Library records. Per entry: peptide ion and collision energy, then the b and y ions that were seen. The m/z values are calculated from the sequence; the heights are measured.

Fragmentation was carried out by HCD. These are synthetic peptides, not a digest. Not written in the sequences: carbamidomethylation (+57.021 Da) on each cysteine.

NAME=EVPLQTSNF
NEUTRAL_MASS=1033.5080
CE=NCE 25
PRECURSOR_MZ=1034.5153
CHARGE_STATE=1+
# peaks
m/z 229.1183 (I=1) <b2>
m/z 280.1292 (I=1) <y2>
m/z 326.1711 (I=2) <b3>
m/z 367.1612 (I=1) <y3>
m/z 439.2551 (I=1) <b4>
m/z 468.2089 (I=1) <y4>
m/z 567.3137 (I=7) <b5>
m/z 596.2675 (I=11) <y5>
m/z 668.3614 (I=7) <b6>
m/z 755.3934 (I=3) <b7>
m/z 806.4043 (I=100) <y7>
//

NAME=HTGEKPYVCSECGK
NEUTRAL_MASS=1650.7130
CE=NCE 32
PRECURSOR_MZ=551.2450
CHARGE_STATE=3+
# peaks
m/z 147.1128 (I=23) <y1>
m/z 204.1343 (I=15) <y2>
m/z 239.1139 (I=54) <b2>
m/z 325.6665 (I=14) <b6^2>
m/z 364.1649 (I=32) <y3>
m/z 407.1981 (I=20) <b7^2>
m/z 425.1779 (I=21) <b4>
m/z 456.7323 (I=18) <b8^2>
m/z 493.2075 (I=19) <y4>
m/z 536.7477 (I=9) <b9^2>
m/z 550.2310 (I=37) <y9^2>
m/z 553.2729 (I=26) <b5>
m/z 580.2396 (I=36) <y5>
m/z 614.2784 (I=21) <y10^2>
m/z 707.3105 (I=44) <y12^2>
m/z 740.2702 (I=100) <y6>
m/z 753.3110 (I=10) <b13^2>
m/z 757.8344 (I=59) <y13^2>
m/z 839.3386 (I=53) <y7>
m/z 1002.4019 (I=24) <y8>
m/z 1099.4547 (I=50) <y9>
//

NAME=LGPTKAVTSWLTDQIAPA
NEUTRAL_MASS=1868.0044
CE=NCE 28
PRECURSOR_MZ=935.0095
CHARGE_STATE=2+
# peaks
m/z 171.1128 (I=1) <b2>
m/z 187.1077 (I=100) <y2>
m/z 258.1448 (I=30) <y3>
m/z 369.2133 (I=1) <b4>
m/z 371.2289 (I=1) <y4>
m/z 497.3082 (I=4) <b5>
m/z 499.2875 (I=1) <y5>
m/z 521.2900 (I=2) <b10^2>
m/z 568.3453 (I=6) <b6>
m/z 577.8320 (I=5) <b11^2>
m/z 628.3559 (I=8) <b12^2>
m/z 667.4138 (I=15) <b7>
m/z 685.8694 (I=12) <b13^2>
m/z 715.3621 (I=1) <y7>
m/z 749.8986 (I=36) <b14^2>
m/z 768.4614 (I=8) <b8>
m/z 806.4407 (I=19) <b15^2>
m/z 828.4462 (I=4) <y8>
m/z 841.9592 (I=10) <b16^2>
m/z 855.4935 (I=7) <b9>
m/z 890.4856 (I=2) <b17^2>
m/z 1014.5255 (I=1) <y9>
m/z 1041.5728 (I=12) <b10>
m/z 1154.6569 (I=15) <b11>
m/z 1255.7045 (I=4) <b12>
m/z 1370.7314 (I=6) <b13>
m/z 1498.7900 (I=6) <b14>
m/z 1611.8740 (I=10) <b15>
m/z 1682.9113 (I=21) <b16>
//

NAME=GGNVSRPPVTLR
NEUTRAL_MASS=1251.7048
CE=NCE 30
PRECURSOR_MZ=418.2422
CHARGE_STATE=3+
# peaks
m/z 115.0502 (I=11) <b2>
m/z 175.1190 (I=13) <y1>
m/z 229.0931 (I=13) <b3>
m/z 288.2030 (I=2) <y2>
m/z 334.6774 (I=2) <b7^2>
m/z 341.7159 (I=9) <y6^2>
m/z 389.2507 (I=16) <y3>
m/z 419.7665 (I=14) <y7^2>
m/z 463.2825 (I=100) <y8^2>
m/z 488.3191 (I=5) <y4>
m/z 512.8167 (I=40) <y9^2>
m/z 569.8382 (I=18) <y10^2>
m/z 585.3719 (I=7) <y5>
m/z 598.3489 (I=1) <y11^2>
m/z 682.4246 (I=17) <y6>
//

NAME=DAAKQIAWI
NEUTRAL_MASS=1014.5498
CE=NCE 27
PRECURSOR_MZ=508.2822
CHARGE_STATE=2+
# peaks
m/z 132.1019 (I=38) <y1>
m/z 187.0713 (I=12) <b2>
m/z 318.1812 (I=35) <y2>
m/z 349.6952 (I=5) <b7^2>
m/z 386.2034 (I=3) <b4>
m/z 389.2183 (I=3) <y3>
m/z 442.7349 (I=7) <b8^2>
m/z 514.2620 (I=10) <b5>
m/z 627.3461 (I=30) <b6>
m/z 698.3832 (I=100) <b7>
m/z 758.4559 (I=4) <y6>
m/z 829.4930 (I=8) <y7>
m/z 884.4625 (I=29) <b8>
//

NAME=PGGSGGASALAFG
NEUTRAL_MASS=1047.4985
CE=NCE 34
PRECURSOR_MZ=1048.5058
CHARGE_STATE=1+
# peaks
m/z 155.0815 (I=12) <b2>
m/z 212.1030 (I=39) <b3>
m/z 223.1077 (I=11) <y2>
m/z 299.1350 (I=62) <b4>
m/z 356.1565 (I=25) <b5>
m/z 413.1779 (I=61) <b6>
m/z 484.2150 (I=100) <b7>
m/z 571.2471 (I=70) <b8>
m/z 642.2842 (I=90) <b9>
m/z 755.3682 (I=60) <b10>
m/z 826.4053 (I=32) <b11>
m/z 973.4738 (I=8) <b12>
//

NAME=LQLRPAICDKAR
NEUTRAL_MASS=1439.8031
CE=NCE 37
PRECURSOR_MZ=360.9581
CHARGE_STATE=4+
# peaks
m/z 175.1190 (I=72) <y1>
m/z 187.6292 (I=3) <y3^2>
m/z 242.1499 (I=6) <b2>
m/z 245.1426 (I=3) <y4^2>
m/z 246.1561 (I=51) <y2>
m/z 256.1712 (I=1) <b4^2>
m/z 310.8324 (I=1) <y8^3>
m/z 325.1580 (I=13) <y5^2>
m/z 362.8661 (I=1) <y9^3>
m/z 374.2510 (I=100) <y3>
m/z 381.7000 (I=3) <y6^2>
m/z 400.5608 (I=2) <y10^3>
m/z 417.2185 (I=2) <y7^2>
m/z 465.7449 (I=5) <y8^2>
m/z 489.2780 (I=53) <y4>
m/z 511.3351 (I=1) <b4>
m/z 543.7955 (I=5) <y9^2>
m/z 600.3375 (I=5) <y10^2>
m/z 649.3086 (I=67) <y5>
m/z 679.4250 (I=5) <b6>
m/z 762.3927 (I=9) <y6>
m/z 833.4298 (I=6) <y7>
m/z 930.4825 (I=5) <y8>
//

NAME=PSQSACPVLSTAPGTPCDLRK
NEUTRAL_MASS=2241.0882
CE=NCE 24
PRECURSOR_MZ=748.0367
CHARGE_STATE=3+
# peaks
m/z 147.1128 (I=1) <y1>
m/z 185.0921 (I=11) <b2>
m/z 303.2139 (I=1) <y2>
m/z 313.1506 (I=10) <b3>
m/z 394.7078 (I=8) <y6^2>
m/z 400.1827 (I=11) <b4>
m/z 416.2980 (I=8) <y3>
m/z 445.2317 (I=2) <y7^2>
m/z 522.2687 (I=64) <y9^2>
m/z 557.7873 (I=12) <y10^2>
m/z 608.3112 (I=4) <y11^2>
m/z 631.2504 (I=23) <b6>
m/z 651.8271 (I=8) <y12^2>
m/z 708.3692 (I=6) <y13^2>
m/z 728.3032 (I=1) <b7>
m/z 788.4083 (I=22) <y6>
m/z 806.4298 (I=28) <y15^2>
m/z 827.3716 (I=19) <b8>
m/z 886.4451 (I=25) <y16^2>
m/z 889.4560 (I=3) <y7>
m/z 921.9637 (I=13) <y17^2>
m/z 940.4557 (I=12) <b9>
m/z 946.4775 (I=7) <y8>
m/z 965.4797 (I=30) <y18^2>
m/z 1027.4877 (I=4) <b10>
m/z 1029.5090 (I=17) <y19^2>
m/z 1043.5303 (I=100) <y9>
m/z 1073.0250 (I=17) <y20^2>
m/z 1114.5674 (I=8) <y10>
m/z 1128.5354 (I=3) <b11>
m/z 1199.5725 (I=13) <b12>
m/z 1215.6150 (I=4) <y11>
m/z 1302.6471 (I=8) <y12>
m/z 1415.7311 (I=4) <y13>
m/z 1454.6945 (I=1) <b15>
m/z 1611.8523 (I=1) <y15>
//

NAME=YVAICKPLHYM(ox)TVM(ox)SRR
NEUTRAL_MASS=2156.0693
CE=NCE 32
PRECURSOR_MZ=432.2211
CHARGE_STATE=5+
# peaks
m/z 175.1190 (I=58) <y1>
m/z 263.1390 (I=31) <b2>
m/z 334.1761 (I=14) <b3>
m/z 368.1965 (I=8) <b6^2>
m/z 383.2054 (I=15) <y6^2>
m/z 404.8586 (I=18) <y9^3>
m/z 418.2521 (I=10) <y3>
m/z 456.7231 (I=28) <y7^2>
m/z 474.9042 (I=30) <y11^3>
m/z 517.6025 (I=12) <y12^3>
m/z 538.2548 (I=24) <y8^2>
m/z 565.2875 (I=7) <y4>
m/z 570.9460 (I=27) <y13^3>
m/z 606.7842 (I=18) <y9^2>
m/z 607.2908 (I=11) <b5>
m/z 608.6407 (I=19) <y14^3>
m/z 609.6261 (I=8) <b15^3>
m/z 632.3198 (I=14) <y15^3>
m/z 663.3263 (I=14) <y10^2>
m/z 711.8527 (I=100) <y11^2>
m/z 775.9001 (I=9) <y12^2>
m/z 855.9155 (I=9) <y13^2>
//

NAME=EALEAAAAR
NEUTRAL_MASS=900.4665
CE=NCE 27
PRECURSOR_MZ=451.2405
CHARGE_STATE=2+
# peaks
m/z 175.1190 (I=9) <y1>
m/z 201.0870 (I=30) <b2>
m/z 246.1561 (I=11) <y2>
m/z 314.1711 (I=12) <b3>
m/z 317.1932 (I=21) <y3>
m/z 351.2007 (I=11) <y7^2>
m/z 388.2303 (I=50) <y4>
m/z 443.2137 (I=4) <b4>
m/z 459.2674 (I=100) <y5>
m/z 514.2507 (I=3) <b5>
m/z 588.3100 (I=87) <y6>
m/z 701.3940 (I=36) <y7>
m/z 772.4312 (I=4) <y8>
//

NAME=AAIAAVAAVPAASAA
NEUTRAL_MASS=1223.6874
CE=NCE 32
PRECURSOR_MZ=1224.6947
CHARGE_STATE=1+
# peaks
m/z 161.0921 (I=4) <y2>
m/z 256.1656 (I=17) <b3>
m/z 327.2027 (I=28) <b4>
m/z 398.2398 (I=52) <b5>
m/z 487.2511 (I=43) <y6>
m/z 497.3082 (I=73) <b6>
m/z 568.3453 (I=100) <b7>
m/z 586.3195 (I=6) <y7>
m/z 639.3824 (I=56) <b8>
//